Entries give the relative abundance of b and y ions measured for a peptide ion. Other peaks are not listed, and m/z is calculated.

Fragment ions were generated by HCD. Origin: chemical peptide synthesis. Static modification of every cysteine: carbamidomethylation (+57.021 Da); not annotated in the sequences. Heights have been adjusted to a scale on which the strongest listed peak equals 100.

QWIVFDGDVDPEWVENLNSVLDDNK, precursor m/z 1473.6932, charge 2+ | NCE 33
- 261.16: 35 (y2)
- 315.15: 91 (b2)
- 376.18: 22 (y3)
- 428.23: 100 (b3)
- 491.21: 53 (y4)
- 527.30: 14 (b4)
- 604.29: 64 (y5)
- 703.36: 16 (y6)
- 790.39: 43 (y7)
- 904.44: 56 (y8)
- 1017.52: 16 (y9)
- 1131.56: 17 (y10)
- 1260.61: 43 (y11)
- 1359.68: 21 (y12)
- 1771.85: 22 (y15)

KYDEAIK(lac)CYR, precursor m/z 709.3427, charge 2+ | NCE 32
- 175.12: 100 (y1)
- 292.17: 69 (b2)
- 338.18: 16 (y2)
- 407.19: 52 (b3)
- 607.27: 25 (b5)
- 720.36: 29 (b6)
- 920.47: 20 (b7)
- 1126.52: 4 (y8)

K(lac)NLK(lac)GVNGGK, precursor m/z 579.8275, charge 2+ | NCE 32
- 147.11: 20 (y1)
- 204.13: 14 (y2)
- 261.16: 25 (y3)
- 266.15: 3 (y6^2)
- 315.17: 76 (b2)
- 343.20: 2 (b5^2)
- 366.21: 2 (y7^2)
- 375.20: 66 (y4)
- 422.75: 8 (y8^2)
- 428.25: 45 (b3)
- 474.27: 18 (y5)
- 479.77: 3 (y9^2)
- 531.29: 100 (y6)
- 628.37: 9 (b4)
- 685.39: 4 (b5)
- 731.40: 65 (y7)
- 784.46: 7 (b6)
- 844.49: 57 (y8)
- 898.50: 2 (b7)
- 958.53: 40 (y9)

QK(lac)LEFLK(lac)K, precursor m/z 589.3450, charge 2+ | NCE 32
- 147.11: 98 (y1)
- 329.18: 37 (b2)
- 347.23: 100 (y2)
- 359.69: 3 (b5^2)
- 442.27: 15 (b3)
- 460.31: 33 (y3)
- 516.29: 17 (b7^2)
- 607.38: 44 (y4)
- 718.38: 9 (b5)
- 736.42: 52 (y5)
- 849.51: 71 (y6)
- 1031.58: 4 (b7)
- 1049.62: 7 (y7)

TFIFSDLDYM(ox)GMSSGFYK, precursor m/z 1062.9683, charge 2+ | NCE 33
- 147.11: 16 (y1)
- 249.12: 100 (b2)
- 310.18: 14 (y2)
- 362.21: 28 (b3)
- 457.24: 8 (y3)
- 509.28: 3 (b4)
- 512.22: 3 (y9^2)
- 514.27: 12 (y4)
- 601.30: 14 (y5)
- 688.33: 28 (y6)
- 711.33: 2 (b6)
- 819.37: 6 (y7)
- 876.39: 30 (y8)
- 1023.43: 11 (y9)
- 1186.49: 13 (y10)
- 1301.52: 15 (y11)
- 1414.60: 6 (y12)
- 1529.63: 5 (y13)
- 1616.66: 8 (y14)
- 1763.73: 8 (y15)

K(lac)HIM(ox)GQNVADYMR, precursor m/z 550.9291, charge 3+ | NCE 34
- 175.12: 28 (y1)
- 235.12: 1 (y3^2)
- 299.65: 4 (b4^2)
- 306.16: 6 (y2)
- 328.15: 1 (y5^2)
- 328.17: 2 (b5^2)
- 338.18: 23 (b2)
- 392.19: 5 (b6^2)
- 449.22: 6 (b7^2)
- 451.27: 20 (b3)
- 469.22: 49 (y3)
- 498.75: 6 (b8^2)
- 584.25: 41 (y4)
- 598.30: 26 (b4)
- 655.29: 100 (y5)
- 754.36: 11 (y6)
- 783.38: 17 (b6)
- 868.40: 12 (y7)
- 897.42: 32 (b7)

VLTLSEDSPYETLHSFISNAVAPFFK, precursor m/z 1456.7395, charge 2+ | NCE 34
- 147.11: 16 (y1)
- 213.16: 22 (b2)
- 294.18: 46 (y2)
- 314.21: 26 (b3)
- 441.25: 15 (y3)
- 538.30: 100 (y4)
- 609.34: 41 (y5)

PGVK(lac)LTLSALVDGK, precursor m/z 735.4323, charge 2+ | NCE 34
- 147.11: 17 (y1)
- 155.08: 71 (b2)
- 204.13: 74 (y2)
- 254.15: 40 (b3)
- 319.16: 64 (y3)
- 418.23: 34 (y4)
- 452.26: 2 (y9^2)
- 454.27: 100 (b4)
- 531.31: 22 (y5)
- 567.35: 39 (b5)
- 602.35: 23 (y6)
- 608.86: 3 (y11^2)
- 668.40: 18 (b6)
- 689.38: 35 (y7)
- 781.48: 16 (b7)
- 802.47: 26 (y8)
- 868.51: 8 (b8)
- 903.51: 70 (y9)
- 939.55: 16 (b9)
- 1016.60: 54 (y10)
- 1052.64: 9 (b10)
- 1216.71: 27 (y11)
- 1372.80: 11 (y13)

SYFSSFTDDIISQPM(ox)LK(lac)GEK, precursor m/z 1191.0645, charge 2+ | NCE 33
- 147.11: 23 (y1)
- 251.10: 37 (b2)
- 333.18: 37 (y3)
- 398.17: 17 (b3)
- 485.20: 12 (b4)
- 533.29: 49 (y4)
- 646.38: 22 (y5)
- 890.47: 100 (y7)
- 1105.56: 41 (y9)
- 1218.64: 23 (y10)

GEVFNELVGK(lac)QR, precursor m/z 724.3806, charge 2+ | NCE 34
- 175.12: 24 (y1)
- 187.07: 40 (b2)
- 286.14: 28 (b3)
- 303.18: 13 (y2)
- 433.21: 2 (b4)
- 503.29: 9 (y3)
- 560.32: 100 (y4)
- 573.30: 2 (b10^2)
- 659.38: 71 (y5)
- 676.29: 5 (b6)
- 772.47: 59 (y6)
- 901.51: 39 (y7)
- 1015.55: 64 (y8)
- 1145.58: 7 (b10)
- 1162.62: 47 (y9)
- 1261.69: 6 (y10)

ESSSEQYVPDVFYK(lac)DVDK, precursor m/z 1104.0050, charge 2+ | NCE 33
- 147.11: 5 (y1)
- 217.08: 6 (b2)
- 262.14: 3 (y2)
- 304.11: 4 (b3)
- 361.21: 3 (y3)
- 476.24: 9 (y4)
- 520.19: 3 (b5)
- 648.25: 4 (b6)
- 676.35: 20 (y5)
- 811.31: 5 (b7)
- 839.41: 15 (y6)
- 986.48: 15 (y7)
- 1085.55: 14 (y8)
- 1200.58: 4 (y9)
- 1297.63: 100 (y10)
- 1396.70: 19 (y11)
- 1559.76: 9 (y12)

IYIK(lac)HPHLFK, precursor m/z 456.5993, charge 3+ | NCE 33
- 147.11: 48 (y1)
- 277.15: 25 (b2)
- 294.18: 30 (y2)
- 407.27: 34 (y3)
- 481.27: 8 (b7^2)
- 489.78: 29 (y7^2)
- 544.32: 31 (y4)
- 546.32: 17 (y8^2)
- 627.85: 10 (y9^2)
- 641.38: 100 (y5)
- 778.44: 30 (y6)
- 978.55: 30 (y7)

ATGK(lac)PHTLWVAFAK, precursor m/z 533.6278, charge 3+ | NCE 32
- 147.11: 100 (y1)
- 183.11: 23 (y3^2)
- 218.15: 66 (y2)
- 268.17: 19 (y5^2)
- 365.22: 30 (y3)
- 436.26: 68 (y4)
- 535.32: 18 (y5)
- 536.80: 41 (y9^2)
- 585.33: 76 (y10^2)
- 664.34: 18 (b6)
- 685.39: 19 (y11^2)
- 713.90: 55 (y12^2)
- 726.89: 20 (b13^2)
- 764.42: 21 (y13^2)
- 834.49: 22 (y7)
- 935.53: 14 (y8)
- 1072.59: 9 (y9)
- 1163.62: 14 (b10)
- 1169.65: 63 (y10)

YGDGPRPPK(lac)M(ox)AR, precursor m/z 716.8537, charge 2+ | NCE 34
- 175.12: 14 (y1)
- 221.09: 4 (b2)
- 246.16: 4 (y2)
- 336.12: 3 (b3)
- 394.21: 3 (y6^2)
- 520.76: 2 (b9^2)
- 549.30: 100 (y9^2)
- 606.81: 6 (y10^2)
- 646.29: 16 (b6)
- 690.36: 3 (y5)
- 787.41: 17 (y6)
- 1040.52: 6 (b9)
- 1212.62: 6 (y10)
- 1258.59: 3 (b11)